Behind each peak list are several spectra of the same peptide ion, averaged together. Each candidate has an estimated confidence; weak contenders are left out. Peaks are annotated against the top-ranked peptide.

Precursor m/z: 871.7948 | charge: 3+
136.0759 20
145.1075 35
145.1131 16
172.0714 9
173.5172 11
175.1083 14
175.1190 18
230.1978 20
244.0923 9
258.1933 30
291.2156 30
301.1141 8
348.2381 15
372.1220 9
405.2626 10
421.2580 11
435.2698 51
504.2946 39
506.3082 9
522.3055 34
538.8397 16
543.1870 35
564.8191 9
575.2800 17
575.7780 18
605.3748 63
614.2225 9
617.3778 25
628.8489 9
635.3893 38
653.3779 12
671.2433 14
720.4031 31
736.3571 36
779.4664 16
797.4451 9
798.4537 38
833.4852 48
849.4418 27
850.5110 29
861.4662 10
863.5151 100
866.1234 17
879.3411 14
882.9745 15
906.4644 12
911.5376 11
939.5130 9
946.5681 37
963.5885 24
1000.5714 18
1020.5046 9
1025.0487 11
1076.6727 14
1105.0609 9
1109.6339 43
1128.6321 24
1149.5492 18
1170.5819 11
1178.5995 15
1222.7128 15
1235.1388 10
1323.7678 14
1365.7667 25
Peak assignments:
  291.22 y1 +K(itraq4)
  779.47 y5
  850.51 y6 +A
  963.59 y7 +L
  1076.67 y8 +I
  538.84 y8^2+
  1365.77 y11 +SSD
  797.45 y13^2+ +EV
  882.97 y15^2+ +GN
  939.51 y16^2+ +L
  1025.05 y18^2+ +GN
  1105.06 y19^2+ +C(cam)
  1178.60 y20^2+ +F
  258.19 b1 +(itraq4)-I
  405.26 b2 +F
  736.36 b5 +C(cam)GN
  849.44 b6 +L
  906.46 b7 +G
  1020.50 b8 +N
  1149.55 b9 +E
  946.57 y7-NH3
  230.20 a1
  866.12 prec-NH3^3+
  301.11 int GNE
  145.11 whole tag
Possible peptides:
1) (itraq4)-IFC(cam)GNLGNEVSSDILANAFRK(itraq4) (confident)
Modified residues: an iTRAQ 4-plex tag on the N-terminus, carbamidomethylation on C3 and an iTRAQ 4-plex tag on K21 | Chemical formula: C109[13C]6H185N31[15N]2O34S | Theoretical neutral mass: 2612.3624 Da | Matched intensity: 35% | Bond coverage: 14 of 20

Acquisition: Source organism: Plasmodium falciparum. Ion dissociation was performed by HCD.